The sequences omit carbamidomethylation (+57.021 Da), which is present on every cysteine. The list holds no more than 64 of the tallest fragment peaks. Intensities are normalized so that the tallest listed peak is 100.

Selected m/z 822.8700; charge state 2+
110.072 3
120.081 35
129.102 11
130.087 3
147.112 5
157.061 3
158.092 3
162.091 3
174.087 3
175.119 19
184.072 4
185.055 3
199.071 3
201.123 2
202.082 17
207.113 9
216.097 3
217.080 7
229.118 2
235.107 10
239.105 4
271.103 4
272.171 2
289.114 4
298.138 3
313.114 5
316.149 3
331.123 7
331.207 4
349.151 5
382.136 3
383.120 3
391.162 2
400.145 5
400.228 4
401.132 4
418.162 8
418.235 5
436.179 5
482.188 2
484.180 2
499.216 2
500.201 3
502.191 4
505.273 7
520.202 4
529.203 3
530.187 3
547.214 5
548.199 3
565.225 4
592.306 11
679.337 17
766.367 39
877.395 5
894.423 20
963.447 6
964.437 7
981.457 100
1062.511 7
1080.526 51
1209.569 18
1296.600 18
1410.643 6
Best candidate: FSNSEVSQSSSSSGVR (0.90)
PTMs: none
Chemical formula: C65H105N21O29
Theoretical neutral mass: 1643.7387 Da
Error: -8.1 ppm
Explained intensity: 85%
Cleavages seen: 12 of 15
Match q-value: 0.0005
Residues whose order the peaks leave open: F1-S2, G14-V15
Peaks accounted for: y1 at 175.119; y3 at 331.207; y5 at 505.273; y6 at 592.306; y7 at 679.337; y8 at 766.367; y9 at 894.423; y10 at 981.457; y11 at 1080.526; y12 at 1209.569; y13 at 1296.600; y14 at 1410.643; b2 at 235.107; b3 at 349.151; b4 at 436.179; b5 at 565.225; y1-17 at 158.092; y4-18 at 400.228; y9-17 at 877.395; y10-18 at 963.447; y10-17 at 964.437; y11-18 at 1062.511; b5-18 at 547.214; b5-17 at 548.199; a2 at 207.113; internal SN-28 at 174.087; internal SN-18 at 184.072; internal SE-18 at 199.071; internal EV-28 at 201.123; internal SN at 202.082; internal SQ at 216.097; internal SE at 217.080; internal EV at 229.118; internal SNS-18 at 271.103; internal SNS at 289.114; internal SEV-18 at 298.138; internal NSE-18 at 313.114; internal SEV at 316.149; internal NSE at 331.123; immonium F at 120.081

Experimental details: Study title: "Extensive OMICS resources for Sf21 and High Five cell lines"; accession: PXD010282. Organisms in this study: Spodoptera frugiperda and Trichoplusia ni. Conditions of this sample: strain: Sf21; material: cells; extract: tryptic peptides, high pH reversed-phase prefractionated; method: MaxQuant Andromeda peak list, HCD FTMS. Peptides were generated by digestion with trypsin. Multiply charged fragments may be listed at their singly charged m/z, since the data were charge-deconvoluted.